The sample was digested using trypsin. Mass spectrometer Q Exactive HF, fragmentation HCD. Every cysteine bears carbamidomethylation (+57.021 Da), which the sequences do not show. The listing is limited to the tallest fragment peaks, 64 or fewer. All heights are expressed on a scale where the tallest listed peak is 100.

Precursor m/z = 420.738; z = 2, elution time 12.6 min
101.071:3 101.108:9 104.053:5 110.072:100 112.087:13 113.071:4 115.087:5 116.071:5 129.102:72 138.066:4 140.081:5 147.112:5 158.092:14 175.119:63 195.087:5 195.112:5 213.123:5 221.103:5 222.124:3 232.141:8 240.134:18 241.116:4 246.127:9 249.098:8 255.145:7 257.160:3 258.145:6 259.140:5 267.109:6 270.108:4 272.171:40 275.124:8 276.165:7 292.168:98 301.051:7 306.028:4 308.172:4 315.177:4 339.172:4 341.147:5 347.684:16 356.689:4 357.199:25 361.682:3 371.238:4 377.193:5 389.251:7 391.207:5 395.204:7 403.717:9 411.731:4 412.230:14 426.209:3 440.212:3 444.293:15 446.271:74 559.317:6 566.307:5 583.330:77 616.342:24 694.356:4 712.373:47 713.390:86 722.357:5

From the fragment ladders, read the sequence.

Precursor record: m/z 420.738 | charge 2+ | neutral mass 839.461 Da.

Start at 19.018 (water plus a proton) and follow the y series from the C-terminus:
y1 175.119: +156.101 = R
y2 276.165: +101.046 = T
y3 389.251: +113.086 = L/I
y4 446.271: +57.020 = G
y5 583.330: +137.059 = H
y6 712.373: +129.043 = E
MH+ - last y ion: 128.10 = K

With a proton (1.007) as the starting point, the b ladder from the N-terminus reads:
b2 258.145: +257.138 = possibly E + K, or R + T (order not shown)
b3 395.204: +137.059 = H

The matching peptide is KEHGLTR; 839.461 Da is its calculated mass. Telling L from I takes more than these masses.

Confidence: 0.99
Assigned peaks: 110.072 -> Imm-H, 292.168 -> y5(2+), 583.330 -> y5, 446.271 -> y4, 175.119 -> y1, 712.373 -> y6, 240.134 -> b2-H2O, 347.684 -> y6-H2O(2+), 158.092 -> y1-NH3, 112.087 -> Imm-R-NH3, 101.108 -> a1, 249.098 -> internal-EH-H2O, 276.165 -> y2, 395.204 -> b3, 389.251 -> y3, 267.109 -> internal-EH, 258.145 -> b2, 566.307 -> y5-NH3, 195.087 -> internal-HG, 259.140 -> y2-NH3, 377.193 -> b3-H2O, 371.238 -> y3-H2O, 308.172 -> internal-HGL, 694.356 -> y6-H2O, 411.731 -> prec-H2O(2+), 356.689 -> y6(2+), 241.116 -> b2-NH3